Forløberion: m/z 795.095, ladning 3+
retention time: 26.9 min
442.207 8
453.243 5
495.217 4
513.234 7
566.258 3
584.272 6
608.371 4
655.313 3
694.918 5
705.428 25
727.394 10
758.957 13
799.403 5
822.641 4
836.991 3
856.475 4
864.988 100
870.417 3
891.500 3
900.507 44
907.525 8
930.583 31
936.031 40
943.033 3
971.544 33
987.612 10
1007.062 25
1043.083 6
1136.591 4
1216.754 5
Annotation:
608.371: y6
705.428: y7
930.583: y9
1216.754: y11
694.918: y13 2+
758.957: y15 2+
864.988: y17 2+
900.507: y18 2+
936.031: y19 2+
971.544: y20 2+
1007.062: y21 2+
513.234: b6
584.272: b7
655.313: b8
856.475: y17-NH3 2+
891.500: y18-H2O 2+
495.217: b6-H2O
566.258: b7-H2O
Potential peptides:
  DSPAAAAAPDGATATK(cam)PKPPPIGPK | 0.30
  DSPAAAAAPDGATATKPK(cam)PPPIGPK | 0.05
The peaks do not settle the modification site.
Measured neutral mass: 2382.263 Da

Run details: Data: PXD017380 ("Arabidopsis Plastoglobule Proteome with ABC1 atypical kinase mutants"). Species: Arabidopsis thaliana. The sample: strain: Col-0; time: 2.5 weeks growth; medium: soil, 16 hour photoperiod. Proteins were proteolysed with trypsin. MS instrument: Q Exactive.